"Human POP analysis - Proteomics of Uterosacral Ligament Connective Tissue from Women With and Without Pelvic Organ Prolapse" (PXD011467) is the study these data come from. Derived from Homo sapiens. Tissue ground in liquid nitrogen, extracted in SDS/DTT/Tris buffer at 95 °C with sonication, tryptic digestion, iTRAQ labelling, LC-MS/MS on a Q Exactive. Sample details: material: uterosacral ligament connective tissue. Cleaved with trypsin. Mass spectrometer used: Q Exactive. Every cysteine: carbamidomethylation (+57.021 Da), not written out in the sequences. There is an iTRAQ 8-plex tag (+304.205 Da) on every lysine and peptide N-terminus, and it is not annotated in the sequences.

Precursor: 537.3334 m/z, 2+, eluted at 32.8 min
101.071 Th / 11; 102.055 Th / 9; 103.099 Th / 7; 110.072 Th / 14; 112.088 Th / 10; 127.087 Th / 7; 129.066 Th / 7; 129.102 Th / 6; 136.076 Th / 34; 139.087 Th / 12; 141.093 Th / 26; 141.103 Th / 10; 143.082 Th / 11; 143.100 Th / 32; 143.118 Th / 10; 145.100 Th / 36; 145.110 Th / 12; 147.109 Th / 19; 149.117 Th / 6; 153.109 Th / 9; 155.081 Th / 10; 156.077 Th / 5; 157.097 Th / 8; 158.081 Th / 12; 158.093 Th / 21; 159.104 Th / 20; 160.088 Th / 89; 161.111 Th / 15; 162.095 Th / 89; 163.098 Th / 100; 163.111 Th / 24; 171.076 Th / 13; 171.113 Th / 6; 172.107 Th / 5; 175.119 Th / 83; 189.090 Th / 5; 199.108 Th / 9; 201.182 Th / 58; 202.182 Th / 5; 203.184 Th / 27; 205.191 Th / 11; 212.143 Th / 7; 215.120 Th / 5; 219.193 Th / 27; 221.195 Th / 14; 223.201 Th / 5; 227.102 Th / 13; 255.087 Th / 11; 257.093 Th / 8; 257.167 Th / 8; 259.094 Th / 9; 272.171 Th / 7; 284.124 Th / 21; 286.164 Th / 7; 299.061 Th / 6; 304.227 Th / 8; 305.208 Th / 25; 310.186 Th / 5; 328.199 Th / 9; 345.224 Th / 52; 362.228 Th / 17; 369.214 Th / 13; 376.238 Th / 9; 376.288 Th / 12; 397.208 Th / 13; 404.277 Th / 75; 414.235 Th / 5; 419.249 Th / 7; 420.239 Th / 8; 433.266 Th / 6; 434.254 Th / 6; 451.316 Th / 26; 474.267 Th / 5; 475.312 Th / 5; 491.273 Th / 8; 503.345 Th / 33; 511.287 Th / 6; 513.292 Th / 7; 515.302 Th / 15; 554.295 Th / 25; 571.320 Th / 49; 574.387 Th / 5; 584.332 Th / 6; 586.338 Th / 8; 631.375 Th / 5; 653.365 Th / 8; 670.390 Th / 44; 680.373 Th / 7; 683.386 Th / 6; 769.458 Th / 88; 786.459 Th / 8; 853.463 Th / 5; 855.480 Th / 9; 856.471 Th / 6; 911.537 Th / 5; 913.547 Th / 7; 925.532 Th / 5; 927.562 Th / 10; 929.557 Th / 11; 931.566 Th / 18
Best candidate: VVPEGIR, 99%
PTMs: only the fixed ones | Chemical formula: C41[13C]7H84N13[15N]O13 | Precursor mass error: -2.3 ppm
Interpreted peaks: 175.119 [y1] | 345.224 [y3] | 474.267 [y4] | 571.320 [y5] | 286.164 [y5++] | 670.390 [y6] | 404.277 [b1] | 503.345 [b2] | 786.459 [b5] | 158.093 [y1-NH3] | 328.199 [y3-NH3] | 554.295 [y5-NH3] | 653.365 [y6-NH3] | 376.288 [a1] | 284.124 [PEG internal] | 397.208 [PEGI internal] | 102.055 [immonium E] | 112.088 [immonium R-NH3]